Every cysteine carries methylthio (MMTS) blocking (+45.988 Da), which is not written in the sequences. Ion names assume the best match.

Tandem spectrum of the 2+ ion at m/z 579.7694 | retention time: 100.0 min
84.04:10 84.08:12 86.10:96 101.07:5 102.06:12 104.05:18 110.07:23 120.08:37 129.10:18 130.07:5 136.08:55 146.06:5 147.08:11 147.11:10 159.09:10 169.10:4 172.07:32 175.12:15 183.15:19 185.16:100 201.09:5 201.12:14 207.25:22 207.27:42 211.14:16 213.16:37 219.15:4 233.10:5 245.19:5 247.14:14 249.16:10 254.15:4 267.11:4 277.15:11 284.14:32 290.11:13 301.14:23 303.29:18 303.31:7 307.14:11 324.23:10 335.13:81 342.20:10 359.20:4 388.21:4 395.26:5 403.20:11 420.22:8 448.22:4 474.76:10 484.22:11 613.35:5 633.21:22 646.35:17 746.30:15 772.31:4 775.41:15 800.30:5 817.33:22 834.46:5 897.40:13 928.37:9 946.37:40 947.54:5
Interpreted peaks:
- y1, 147.08
- y2, 284.14
- y4, 484.22
- y5, 633.21
- y6, 746.30
- y7, 817.33
- y8, 946.37
- b2, 213.16
- b3, 342.20
- y2-NH3, 267.11
- y7-NH3, 800.30
- y8-H2O, 928.37
- a2, 185.16
- Imm-E-H2O, 84.04
- Imm-L/I, 86.10
- Imm-Q, 101.07
- Imm-E, 102.06
- Imm-H, 110.07
Sequence: LVEALCAEHQ
Confidence: 99%
Monoisotopic mass: 1157.5209 Da | Precursor mass error: +2.9 ppm | Share of listed intensity explained: 41% | Bond coverage: 7 of 9 | Protein: Small ribosomal subunit protein eS12 (Rps12, P63323) | Measured neutral mass: 1157.524 Da | Peptide ends: one end was not made by the enzyme | Order not fixed by the main ion series: L1-V2, A7-E8

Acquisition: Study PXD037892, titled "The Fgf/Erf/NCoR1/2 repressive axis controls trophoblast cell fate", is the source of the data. Sample: Mus musculus. Sample details: strain: TSGFP trophoblast stem cell line; material: trophoblast stem cells; genotype: Tbl1x-3xFlag overexpression; treatment: PD0325901; dose: 3 µM; extract: anti-FLAG co-immunoprecipitation of nuclear extract, on-bead digest; method: Q Exactive HF. Peptides were produced with trypsin as the protease. Acquired with HCD fragmentation.